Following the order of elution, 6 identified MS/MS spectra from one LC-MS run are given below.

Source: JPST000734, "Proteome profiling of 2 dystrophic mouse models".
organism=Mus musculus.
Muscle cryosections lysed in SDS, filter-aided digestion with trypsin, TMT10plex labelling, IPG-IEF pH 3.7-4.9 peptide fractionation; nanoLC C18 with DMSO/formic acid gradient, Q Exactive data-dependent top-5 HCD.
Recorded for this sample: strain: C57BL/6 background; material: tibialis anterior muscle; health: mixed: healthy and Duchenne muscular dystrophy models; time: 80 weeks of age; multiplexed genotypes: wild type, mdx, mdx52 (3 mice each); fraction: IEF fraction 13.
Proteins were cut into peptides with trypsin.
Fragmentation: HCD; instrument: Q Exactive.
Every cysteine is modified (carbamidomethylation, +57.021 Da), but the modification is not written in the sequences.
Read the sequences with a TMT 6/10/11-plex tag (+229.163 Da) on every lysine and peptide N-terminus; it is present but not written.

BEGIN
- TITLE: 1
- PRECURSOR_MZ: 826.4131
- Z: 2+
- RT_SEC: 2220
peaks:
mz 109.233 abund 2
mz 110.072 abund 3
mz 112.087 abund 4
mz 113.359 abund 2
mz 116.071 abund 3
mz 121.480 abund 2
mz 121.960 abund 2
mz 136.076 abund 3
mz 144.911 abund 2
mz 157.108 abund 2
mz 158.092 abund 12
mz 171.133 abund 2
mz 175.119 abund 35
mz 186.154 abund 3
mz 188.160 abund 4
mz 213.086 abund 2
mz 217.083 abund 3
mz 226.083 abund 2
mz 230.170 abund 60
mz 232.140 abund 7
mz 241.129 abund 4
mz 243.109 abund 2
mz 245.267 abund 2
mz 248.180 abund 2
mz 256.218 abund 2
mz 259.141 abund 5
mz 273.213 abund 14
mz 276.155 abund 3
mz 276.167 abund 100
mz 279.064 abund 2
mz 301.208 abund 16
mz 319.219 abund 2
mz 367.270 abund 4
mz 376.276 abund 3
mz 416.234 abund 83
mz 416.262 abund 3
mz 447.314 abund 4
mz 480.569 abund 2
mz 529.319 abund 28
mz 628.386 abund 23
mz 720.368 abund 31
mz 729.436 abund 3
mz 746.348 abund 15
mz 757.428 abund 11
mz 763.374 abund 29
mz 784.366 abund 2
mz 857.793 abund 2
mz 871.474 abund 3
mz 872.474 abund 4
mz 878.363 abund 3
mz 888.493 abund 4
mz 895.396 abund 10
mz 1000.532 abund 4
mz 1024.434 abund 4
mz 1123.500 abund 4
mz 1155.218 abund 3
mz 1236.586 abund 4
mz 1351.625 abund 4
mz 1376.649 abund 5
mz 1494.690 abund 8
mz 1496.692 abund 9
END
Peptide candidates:
1. ADIVENQVM[Dioxidation]DTR (confidence 85%)
Explained intensity: 71% | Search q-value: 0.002 | Protein match: Glutathione S-transferase Mu 1 (Gstm1, P10649) | Precursor neutral mass: 1650.812 Da
Identified fragments: y1 at 175.12, y2 at 276.17, y7 at 895.40, y8 at 1024.43, y9 at 1123.50, y10 at 1236.59, y11 at 1351.63, b1 at 301.21, b2 at 416.23, b3 at 529.32, b4 at 628.39, b5 at 757.43, b6 at 871.47, b10 at 1376.65, y1-H2O at 157.11, y1-NH3 at 158.09, y2-NH3 at 259.14, y7-NH3 at 878.36, a1 at 273.21, a5 at 729.44, DT internal at 217.08, NQ internal at 243.11, M[Dioxidation]D internal at 279.06, immonium R-NH3 at 112.09, intact tag at 230.17, b6 13C at 872.47

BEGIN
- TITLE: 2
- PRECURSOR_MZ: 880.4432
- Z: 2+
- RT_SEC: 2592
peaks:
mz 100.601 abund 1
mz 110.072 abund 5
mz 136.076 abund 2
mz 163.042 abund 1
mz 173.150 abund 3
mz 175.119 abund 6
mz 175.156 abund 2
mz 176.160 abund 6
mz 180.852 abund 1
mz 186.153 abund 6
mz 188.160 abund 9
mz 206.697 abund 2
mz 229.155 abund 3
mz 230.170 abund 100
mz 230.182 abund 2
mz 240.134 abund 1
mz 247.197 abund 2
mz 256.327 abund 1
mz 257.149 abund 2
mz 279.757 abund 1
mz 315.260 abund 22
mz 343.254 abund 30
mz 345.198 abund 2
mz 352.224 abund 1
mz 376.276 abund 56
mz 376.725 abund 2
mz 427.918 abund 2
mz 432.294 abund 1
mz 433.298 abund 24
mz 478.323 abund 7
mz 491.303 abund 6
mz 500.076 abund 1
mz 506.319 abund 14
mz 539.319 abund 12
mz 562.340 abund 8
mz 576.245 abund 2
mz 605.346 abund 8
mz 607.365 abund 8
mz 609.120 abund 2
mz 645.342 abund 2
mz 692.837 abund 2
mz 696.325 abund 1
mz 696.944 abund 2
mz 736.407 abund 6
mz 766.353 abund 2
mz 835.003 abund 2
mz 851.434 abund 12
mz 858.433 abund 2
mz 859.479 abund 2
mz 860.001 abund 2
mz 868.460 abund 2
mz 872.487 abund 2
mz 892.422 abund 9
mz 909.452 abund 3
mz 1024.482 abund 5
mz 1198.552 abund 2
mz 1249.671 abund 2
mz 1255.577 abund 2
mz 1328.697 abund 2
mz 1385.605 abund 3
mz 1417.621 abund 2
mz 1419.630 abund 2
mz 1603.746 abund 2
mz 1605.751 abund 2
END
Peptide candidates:
1. LYTEDW[Dioxidation]EADK (confidence 90%)
Explained intensity: 67% | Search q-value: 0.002 | Precursor neutral mass: 1758.872 Da
Identified fragments: y1 at 376.28, y2 at 491.30, y3 at 562.34, y5 at 909.45, y6 at 1024.48, y9 at 1417.62, b1 at 343.25, b2 at 506.32, b3 at 607.37, b4 at 736.41, b5 at 851.43, b7 at 1198.55, y5-NH3 at 892.42, a1 at 315.26, a2 at 478.32, immonium Y at 136.08, intact tag at 230.17

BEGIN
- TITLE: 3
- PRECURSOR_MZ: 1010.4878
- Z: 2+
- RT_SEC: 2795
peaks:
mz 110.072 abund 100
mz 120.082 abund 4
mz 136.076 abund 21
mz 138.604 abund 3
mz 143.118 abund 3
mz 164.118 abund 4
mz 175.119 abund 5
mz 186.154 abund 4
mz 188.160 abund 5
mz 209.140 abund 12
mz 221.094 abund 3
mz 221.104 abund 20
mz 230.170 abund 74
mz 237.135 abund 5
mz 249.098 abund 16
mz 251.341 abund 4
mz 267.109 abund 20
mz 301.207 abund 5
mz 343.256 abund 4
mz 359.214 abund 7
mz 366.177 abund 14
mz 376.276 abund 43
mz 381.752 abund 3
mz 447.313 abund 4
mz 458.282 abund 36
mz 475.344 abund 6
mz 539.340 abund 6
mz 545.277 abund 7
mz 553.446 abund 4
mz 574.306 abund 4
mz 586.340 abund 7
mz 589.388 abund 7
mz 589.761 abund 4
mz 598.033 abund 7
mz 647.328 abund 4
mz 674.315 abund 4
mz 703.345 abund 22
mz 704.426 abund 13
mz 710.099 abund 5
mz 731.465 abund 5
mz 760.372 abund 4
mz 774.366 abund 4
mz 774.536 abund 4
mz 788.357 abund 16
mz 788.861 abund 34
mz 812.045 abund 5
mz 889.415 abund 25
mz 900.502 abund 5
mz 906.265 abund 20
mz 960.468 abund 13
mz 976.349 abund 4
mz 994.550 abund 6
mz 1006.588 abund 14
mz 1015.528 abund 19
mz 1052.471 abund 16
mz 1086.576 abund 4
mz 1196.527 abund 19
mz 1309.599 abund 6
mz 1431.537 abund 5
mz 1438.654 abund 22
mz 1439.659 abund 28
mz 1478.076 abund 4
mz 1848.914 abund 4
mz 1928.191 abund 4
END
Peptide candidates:
1. ENTEGEYSGIEHVIVD (confidence 99%)
Explained intensity: 47% | Protein match: Isocitrate dehydrogenase [NAD] subunit alpha, mitochondrial (Idh3a, Q9D6R2) | Precursor neutral mass: 2018.961 Da
Identified fragments: y14^2 at 774.37, b1 at 359.21, b3 at 574.31, b4 at 703.35, b5 at 760.37, b6 at 889.42, b7 at 1052.47, b9 at 1196.53, b10 at 1309.60, b11 at 1438.65, b12^2 at 788.36, EHV internal at 366.18, immonium H at 110.07, immonium Y at 136.08, intact tag at 230.17, b11 13C at 1439.66

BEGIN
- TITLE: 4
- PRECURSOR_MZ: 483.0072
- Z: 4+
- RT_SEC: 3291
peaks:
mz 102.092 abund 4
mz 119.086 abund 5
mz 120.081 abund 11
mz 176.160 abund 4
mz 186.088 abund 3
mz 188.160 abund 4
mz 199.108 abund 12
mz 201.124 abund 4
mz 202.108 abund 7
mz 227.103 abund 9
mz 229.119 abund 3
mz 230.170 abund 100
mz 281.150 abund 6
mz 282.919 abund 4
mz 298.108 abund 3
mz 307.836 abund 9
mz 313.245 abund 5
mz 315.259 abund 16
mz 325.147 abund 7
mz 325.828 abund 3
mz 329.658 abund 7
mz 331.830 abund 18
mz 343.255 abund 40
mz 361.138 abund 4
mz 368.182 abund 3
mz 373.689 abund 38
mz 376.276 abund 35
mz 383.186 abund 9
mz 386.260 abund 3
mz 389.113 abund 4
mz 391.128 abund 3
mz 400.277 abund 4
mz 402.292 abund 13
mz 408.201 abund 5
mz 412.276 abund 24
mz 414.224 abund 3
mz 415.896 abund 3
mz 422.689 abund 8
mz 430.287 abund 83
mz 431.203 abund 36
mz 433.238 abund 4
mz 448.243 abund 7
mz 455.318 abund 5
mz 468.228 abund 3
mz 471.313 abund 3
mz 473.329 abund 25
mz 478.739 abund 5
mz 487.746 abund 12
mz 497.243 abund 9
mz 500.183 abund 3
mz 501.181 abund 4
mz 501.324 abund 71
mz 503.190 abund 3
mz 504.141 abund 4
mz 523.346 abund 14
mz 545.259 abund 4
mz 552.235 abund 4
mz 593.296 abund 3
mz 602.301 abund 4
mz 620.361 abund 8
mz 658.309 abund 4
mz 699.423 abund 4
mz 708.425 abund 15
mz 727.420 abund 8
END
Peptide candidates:
1. LSAPELDIDANFK plus a calcium ion in place of two protons (+37.947 Da), site not determined (confidence 90%)
Protein match: Titin (Ttn, A2ASS6) | Precursor neutral mass: 1928.000 Da
Identified fragments: y1 at 376.28, y2 at 523.35, y4 at 708.43, y5^2 at 431.20, y6^2 at 487.75, y7^2 at 545.26, b1 at 343.26, b2 at 430.29, b3 at 501.32, b5 at 727.42, y3-NH3 at 620.36, y5-NH3^2 at 422.69, y6-H2O^2 at 478.74, b2-H2O at 412.28, a1 at 315.26, a2 at 402.29, a3 at 473.33, a5 at 699.42, AN internal at 186.09, PE-CO internal at 199.11, LD-CO internal at 201.12, PE internal at 227.10, LD internal at 229.12, immonium F at 120.08, intact tag at 230.17

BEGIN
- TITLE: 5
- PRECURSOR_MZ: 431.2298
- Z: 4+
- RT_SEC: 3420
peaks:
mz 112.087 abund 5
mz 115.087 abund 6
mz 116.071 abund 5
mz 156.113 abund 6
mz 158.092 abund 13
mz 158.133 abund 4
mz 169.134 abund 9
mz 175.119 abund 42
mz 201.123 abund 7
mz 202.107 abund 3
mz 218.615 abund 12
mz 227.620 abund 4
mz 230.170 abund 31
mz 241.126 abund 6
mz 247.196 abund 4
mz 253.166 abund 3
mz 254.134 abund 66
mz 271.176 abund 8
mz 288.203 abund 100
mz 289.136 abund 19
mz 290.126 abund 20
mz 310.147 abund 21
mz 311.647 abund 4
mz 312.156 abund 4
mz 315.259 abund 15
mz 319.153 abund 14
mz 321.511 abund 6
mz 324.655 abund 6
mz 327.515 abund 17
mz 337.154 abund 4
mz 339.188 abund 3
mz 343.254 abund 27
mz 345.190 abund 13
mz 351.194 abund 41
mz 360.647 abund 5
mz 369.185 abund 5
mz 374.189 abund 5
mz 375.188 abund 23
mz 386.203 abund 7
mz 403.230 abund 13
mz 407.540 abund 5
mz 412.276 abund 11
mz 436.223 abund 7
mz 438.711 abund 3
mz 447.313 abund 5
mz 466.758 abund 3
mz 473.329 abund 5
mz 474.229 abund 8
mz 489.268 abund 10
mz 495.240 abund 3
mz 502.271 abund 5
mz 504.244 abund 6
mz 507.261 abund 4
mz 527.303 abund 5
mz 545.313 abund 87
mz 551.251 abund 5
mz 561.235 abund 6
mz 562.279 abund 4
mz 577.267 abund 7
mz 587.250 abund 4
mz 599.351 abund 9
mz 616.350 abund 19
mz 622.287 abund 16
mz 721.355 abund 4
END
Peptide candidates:
1. ISDAVAALDPVDLR with a calcium ion in place of two protons (+37.947 Da) (unlocalised) (confidence 90%)
Protein match: Myomesin 2 (Myom2, Q14BI5) | Precursor neutral mass: 1720.890 Da
Identified fragments: y1 at 175.12, y2 at 288.20, y3 at 403.23, y5 at 599.35, y9^2 at 504.24, b1 at 343.25, b3 at 545.31, b4 at 616.35, y1-NH3 at 158.09, y2-NH3 at 271.18, y3-NH3 at 386.20, y9-H2O^2 at 495.24, b2-H2O at 412.28, b3-H2O at 527.30, a1 at 315.26, PVD internal at 312.16, immonium R-NH3 at 112.09, intact tag at 230.17

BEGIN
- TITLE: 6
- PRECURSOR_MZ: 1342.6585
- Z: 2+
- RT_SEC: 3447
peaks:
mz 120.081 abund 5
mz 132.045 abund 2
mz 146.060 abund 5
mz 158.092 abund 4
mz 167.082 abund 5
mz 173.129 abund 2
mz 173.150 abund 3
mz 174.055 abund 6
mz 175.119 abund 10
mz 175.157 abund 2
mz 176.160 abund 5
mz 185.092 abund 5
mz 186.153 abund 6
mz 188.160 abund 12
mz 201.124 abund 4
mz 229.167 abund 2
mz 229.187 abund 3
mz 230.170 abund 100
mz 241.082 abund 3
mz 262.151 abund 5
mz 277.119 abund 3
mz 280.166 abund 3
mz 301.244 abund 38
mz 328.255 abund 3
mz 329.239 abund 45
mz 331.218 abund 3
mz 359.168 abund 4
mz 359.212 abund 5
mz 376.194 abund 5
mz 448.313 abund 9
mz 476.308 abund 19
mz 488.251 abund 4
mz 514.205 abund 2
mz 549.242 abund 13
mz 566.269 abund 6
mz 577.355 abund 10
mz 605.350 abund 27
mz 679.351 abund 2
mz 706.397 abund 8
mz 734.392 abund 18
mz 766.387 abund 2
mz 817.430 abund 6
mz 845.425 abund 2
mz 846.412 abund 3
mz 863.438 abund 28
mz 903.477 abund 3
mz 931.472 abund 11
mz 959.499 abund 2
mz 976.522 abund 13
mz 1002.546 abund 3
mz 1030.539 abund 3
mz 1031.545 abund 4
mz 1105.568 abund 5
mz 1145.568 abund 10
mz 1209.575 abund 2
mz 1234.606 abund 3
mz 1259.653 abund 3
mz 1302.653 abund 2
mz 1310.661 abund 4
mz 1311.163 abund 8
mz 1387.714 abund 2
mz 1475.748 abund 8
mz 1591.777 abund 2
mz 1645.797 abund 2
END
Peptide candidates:
1. VFEEM[Oxidation]NVDLQEELPSLW[Trp->Kynurenin]NSR (confidence 90%)
Explained intensity: 85% | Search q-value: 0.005 | Protein match: Myc box-dependent-interacting protein 1 (Bin1, O08539) | Precursor neutral mass: 2683.302 Da
Identified fragments: y1 at 175.12, y2 at 262.15, y3 at 376.19, y4 at 566.27, y5 at 679.35, y6 at 766.39, y7 at 863.44, y8 at 976.52, y9 at 1105.57, y10 at 1234.61, y12 at 1475.75, y14^2 at 845.43, b1 at 329.24, b2 at 476.31, b3 at 605.35, b4 at 734.39, b8 at 1209.58, y1-NH3 at 158.09, y3-NH3 at 359.17, y4-NH3 at 549.24, y7-NH3 at 846.41, y8-NH3 at 959.50, b5-CH4SO at 817.43, b6-CH4SO at 931.47, b7-CH4SO at 1030.54, b8-CH4SO at 1145.57, a1 at 301.24, a2 at 448.31, a3 at 577.36, a4 at 706.40, parent-CH4SO^2 at 1310.66, PS-H2O internal at 167.08, SL-CO internal at 173.13, PS internal at 185.09, SL internal at 201.12, FE internal at 277.12, PSLW[Trp->Kynurenin] internal at 488.25, immonium F at 120.08, intact tag at 230.17, b7-CH4SO 13C at 1031.55, parent-CH4SO^2 13C at 1311.16